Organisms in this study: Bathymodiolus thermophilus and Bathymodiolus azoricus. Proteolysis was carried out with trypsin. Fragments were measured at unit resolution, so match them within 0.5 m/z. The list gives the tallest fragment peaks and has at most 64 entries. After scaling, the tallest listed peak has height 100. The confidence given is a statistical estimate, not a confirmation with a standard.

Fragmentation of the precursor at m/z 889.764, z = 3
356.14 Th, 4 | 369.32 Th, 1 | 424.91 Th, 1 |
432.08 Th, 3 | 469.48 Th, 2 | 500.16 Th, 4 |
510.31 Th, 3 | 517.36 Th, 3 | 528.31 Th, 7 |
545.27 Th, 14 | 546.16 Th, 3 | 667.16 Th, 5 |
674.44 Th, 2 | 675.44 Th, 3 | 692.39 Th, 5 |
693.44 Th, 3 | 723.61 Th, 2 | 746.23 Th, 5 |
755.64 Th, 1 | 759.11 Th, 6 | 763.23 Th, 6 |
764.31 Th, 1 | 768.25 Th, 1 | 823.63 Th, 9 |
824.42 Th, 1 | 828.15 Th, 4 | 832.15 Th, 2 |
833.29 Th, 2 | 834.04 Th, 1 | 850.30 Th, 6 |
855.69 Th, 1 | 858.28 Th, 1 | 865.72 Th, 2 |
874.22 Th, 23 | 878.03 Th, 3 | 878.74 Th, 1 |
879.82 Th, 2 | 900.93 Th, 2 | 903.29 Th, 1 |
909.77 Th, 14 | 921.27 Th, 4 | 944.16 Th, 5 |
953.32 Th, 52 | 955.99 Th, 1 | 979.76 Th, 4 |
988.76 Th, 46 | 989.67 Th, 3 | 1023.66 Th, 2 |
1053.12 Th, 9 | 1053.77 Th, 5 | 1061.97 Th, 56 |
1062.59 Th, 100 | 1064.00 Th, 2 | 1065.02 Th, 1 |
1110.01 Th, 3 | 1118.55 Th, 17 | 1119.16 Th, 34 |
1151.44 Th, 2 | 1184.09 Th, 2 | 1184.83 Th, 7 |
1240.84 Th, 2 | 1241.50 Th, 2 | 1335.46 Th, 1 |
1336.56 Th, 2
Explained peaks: y13(2+) at 667.16, y15(2+) at 759.11, y16(2+) at 823.63, y17(2+) at 874.22, y18(2+) at 909.77, y19(2+) at 953.32, y20(2+) at 988.76, y21(2+) at 1061.97, y22(2+) at 1118.55, y23(2+) at 1184.09, b4 at 432.08, b5 at 545.27, b6 at 692.39, b7 at 763.23, b8 at 850.30, b9 at 921.27, y21-18(2+) at 1053.12, b5-17 at 528.31, b5 13C at 546.16, b7 13C at 764.31
Top candidate: GENMIFASATEALNAYESGAATLHAK (almost certain)
PTMs: none
Chemical formula: C115H179N31O40S
Matched intensity: 55%
Backbone bonds with an ion: 10 of 25
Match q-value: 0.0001
Neutral mass: 2666.270 Da
Order taken from the database: G1-N3, A12-L13, N14-K26